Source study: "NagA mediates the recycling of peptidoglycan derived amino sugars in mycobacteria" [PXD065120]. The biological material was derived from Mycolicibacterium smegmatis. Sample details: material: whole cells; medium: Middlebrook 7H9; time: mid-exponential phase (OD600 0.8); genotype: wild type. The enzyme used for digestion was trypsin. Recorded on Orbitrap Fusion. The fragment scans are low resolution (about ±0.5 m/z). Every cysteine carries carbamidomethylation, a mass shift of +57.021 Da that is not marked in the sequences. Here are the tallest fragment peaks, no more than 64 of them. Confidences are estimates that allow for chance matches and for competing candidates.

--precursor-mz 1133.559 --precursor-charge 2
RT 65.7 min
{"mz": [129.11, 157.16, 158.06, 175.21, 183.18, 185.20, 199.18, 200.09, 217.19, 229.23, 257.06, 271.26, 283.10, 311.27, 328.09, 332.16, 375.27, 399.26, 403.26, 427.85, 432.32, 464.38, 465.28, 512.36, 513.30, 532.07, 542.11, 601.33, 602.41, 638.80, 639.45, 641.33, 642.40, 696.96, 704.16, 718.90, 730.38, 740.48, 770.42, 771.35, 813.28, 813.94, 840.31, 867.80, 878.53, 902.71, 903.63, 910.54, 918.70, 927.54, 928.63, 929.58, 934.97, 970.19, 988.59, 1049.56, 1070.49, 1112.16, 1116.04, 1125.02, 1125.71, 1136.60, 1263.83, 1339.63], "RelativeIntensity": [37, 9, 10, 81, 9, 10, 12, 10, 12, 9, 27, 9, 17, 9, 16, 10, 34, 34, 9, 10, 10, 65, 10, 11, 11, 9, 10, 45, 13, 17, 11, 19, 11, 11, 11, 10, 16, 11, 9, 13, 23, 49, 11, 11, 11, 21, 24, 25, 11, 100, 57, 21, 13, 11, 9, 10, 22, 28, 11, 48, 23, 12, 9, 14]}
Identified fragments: y_1 +R 175.21; y_3 +TV 375.27; y_5 +PE 601.33; y_8 +GIR 927.54; y_11(2+) +SFD 638.80; y_17(2+) 970.19; b_2 +GA 129.11; b_3 +Q 257.06; b_4 +A 328.09; b_5 +A 399.26; b_6 +L 512.36; b_7 +E 641.33; b_13 1339.63; y_1-H2O 157.16; y_8-NH3 910.54; a_3 229.23; y_5 iso1 602.41; y_8 iso1 928.63
Candidate: GAQAALEYGESFDGIRPETVR
Match confidence: 0.99
Modifications: none | Elemental formula: C98H152N28O34 | Calculated mass: 2265.1026 Da | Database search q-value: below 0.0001 | Source protein: Histidinol dehydrogenase (hisD, A0QX81) | Protein positions: 53-73 | Protein's organism: Mycolicibacterium smegmatis | Precursor neutral mass: 2265.103 Da